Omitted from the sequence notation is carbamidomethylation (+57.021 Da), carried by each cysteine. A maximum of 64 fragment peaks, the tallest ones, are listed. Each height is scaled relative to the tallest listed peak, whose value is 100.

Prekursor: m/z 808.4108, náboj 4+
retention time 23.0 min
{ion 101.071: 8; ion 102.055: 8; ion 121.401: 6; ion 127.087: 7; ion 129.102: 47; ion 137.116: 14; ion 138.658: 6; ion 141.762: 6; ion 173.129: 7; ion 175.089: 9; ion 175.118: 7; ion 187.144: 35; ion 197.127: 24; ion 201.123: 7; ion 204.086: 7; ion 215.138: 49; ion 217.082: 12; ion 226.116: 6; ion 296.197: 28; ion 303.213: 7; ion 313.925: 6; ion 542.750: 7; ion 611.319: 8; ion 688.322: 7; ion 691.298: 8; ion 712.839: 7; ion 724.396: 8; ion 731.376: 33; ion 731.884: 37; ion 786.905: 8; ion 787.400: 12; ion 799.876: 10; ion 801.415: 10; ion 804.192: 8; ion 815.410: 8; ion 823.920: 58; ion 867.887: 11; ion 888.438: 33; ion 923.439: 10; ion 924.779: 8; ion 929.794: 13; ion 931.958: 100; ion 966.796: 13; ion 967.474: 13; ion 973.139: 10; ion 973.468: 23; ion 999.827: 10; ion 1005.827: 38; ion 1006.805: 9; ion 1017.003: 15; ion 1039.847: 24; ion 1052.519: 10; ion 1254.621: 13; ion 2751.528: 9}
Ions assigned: 731.376 y13^2+ | 823.920 y15^2+ | 888.438 y16^2+ | 931.958 y17^2+ | 1017.003 y19^2+ | 1052.519 y20^2+ | 929.794 y26^3+ | 1005.827 y28^3+ | 215.138 b2 | 1254.621 b12 | 129.102 y1-18 | 815.410 y15-17^2+ | 923.439 y17-17^2+ | 197.127 b2-18 | 296.197 b3-18 | 187.144 a2 | 173.129 TV-28 internal | 201.123 TV internal | 217.082 SE internal | 101.071 imm(Q) | 102.055 imm(E) | 731.884 y13^2+ isotope
Best hit: LTVENSPKQEAGISEGQGTAGEEEEKKKQK at M+1 - highly likely, 90%
Modifications: none
Theoretical neutral mass: 3228.6110 Da
Explained intensity: 66%
Cleavages seen: 9 of 29
From protein: Density-regulated protein (DENR, O43583)
Observed mass: 3229.614 Da (M+1 peak)

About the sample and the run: Sampled organism(s): Homo sapiens. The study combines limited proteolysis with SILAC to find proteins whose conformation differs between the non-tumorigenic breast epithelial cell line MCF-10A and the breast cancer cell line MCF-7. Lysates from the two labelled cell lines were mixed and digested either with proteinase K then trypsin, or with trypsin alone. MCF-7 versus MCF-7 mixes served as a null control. Sample details: material: cell lysate; method: SILAC, Q Exactive; silac pair: MCF-10A vs MCF-7. The peptides come from proteins digested with trypsin. Peptides were fragmented with HCD.